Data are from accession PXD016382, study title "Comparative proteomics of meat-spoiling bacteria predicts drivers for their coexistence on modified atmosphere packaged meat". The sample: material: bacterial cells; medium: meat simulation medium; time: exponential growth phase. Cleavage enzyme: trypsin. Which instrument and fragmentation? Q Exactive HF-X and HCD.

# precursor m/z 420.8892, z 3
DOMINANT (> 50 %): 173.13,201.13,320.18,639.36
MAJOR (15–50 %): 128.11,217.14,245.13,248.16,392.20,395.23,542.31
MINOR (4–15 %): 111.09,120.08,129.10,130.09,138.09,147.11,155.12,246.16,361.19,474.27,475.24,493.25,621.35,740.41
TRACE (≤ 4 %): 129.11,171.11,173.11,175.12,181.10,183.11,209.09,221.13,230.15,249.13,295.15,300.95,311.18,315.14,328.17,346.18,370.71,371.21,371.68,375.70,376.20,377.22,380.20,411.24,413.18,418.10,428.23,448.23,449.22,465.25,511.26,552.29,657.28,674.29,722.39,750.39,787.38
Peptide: SSHTFNLLDAR
Confidence: 0.90
Chemical formula: C54H85N17O18
Monoisotopic mass: 1259.6258 Da
Mass error: +15.8 ppm
Intensity explained: 7%
Cleavages seen: 6 of 10
Species: Leuconostoc gasicomitatum
Observed mass: 1259.646 Da
Residues the ladder does not order: S1-T4, F5-N6
Annotation:
- 120.08: Imm-F
- 129.11: Imm-R
- 175.12: y1
- 181.10: y3 2+
- 246.16: y2
- 361.19: y3
- 413.18: b4
- 474.27: y4
- 657.28: b6-NH3
- 674.29: b6
- 787.38: b7